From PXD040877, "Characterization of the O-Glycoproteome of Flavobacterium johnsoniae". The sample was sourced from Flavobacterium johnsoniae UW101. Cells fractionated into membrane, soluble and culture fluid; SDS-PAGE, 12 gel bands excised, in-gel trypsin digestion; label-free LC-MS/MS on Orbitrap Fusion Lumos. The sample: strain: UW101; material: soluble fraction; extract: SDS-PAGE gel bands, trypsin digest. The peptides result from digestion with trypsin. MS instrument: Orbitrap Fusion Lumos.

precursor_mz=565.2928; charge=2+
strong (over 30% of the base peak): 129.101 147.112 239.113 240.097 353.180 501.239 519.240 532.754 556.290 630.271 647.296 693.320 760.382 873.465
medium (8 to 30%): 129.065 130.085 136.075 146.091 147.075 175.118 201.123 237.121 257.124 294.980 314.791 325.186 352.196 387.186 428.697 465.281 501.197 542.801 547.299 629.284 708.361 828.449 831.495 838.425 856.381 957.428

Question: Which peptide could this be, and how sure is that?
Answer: QQLIQDQEK
Match confidence: high

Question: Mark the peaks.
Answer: 556.290 [p-H2O^2], 647.296 [y5], 129.101 [y1-H2O], 147.112 [y1], 760.382 [y6], 873.465 [y7], 353.180 [b3-NH3], 240.097 [b2-NH3], 519.240 [y4], 630.271 [y5-NH3], 239.113 [b2-H2O], 629.284 [y5-H2O], 387.186 [y3-NH3], 130.085 [y1-NH3], 257.124 [b2], 708.361 [b6-H2O], 465.281 [b4-H2O], 352.196 [b3-H2O]

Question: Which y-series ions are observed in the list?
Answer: y1, y4, y5, y6 and y7.

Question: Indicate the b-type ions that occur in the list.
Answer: b2.

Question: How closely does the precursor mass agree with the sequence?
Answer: By calculation the m/z is 565.2960, which means an error of -5.7 ppm.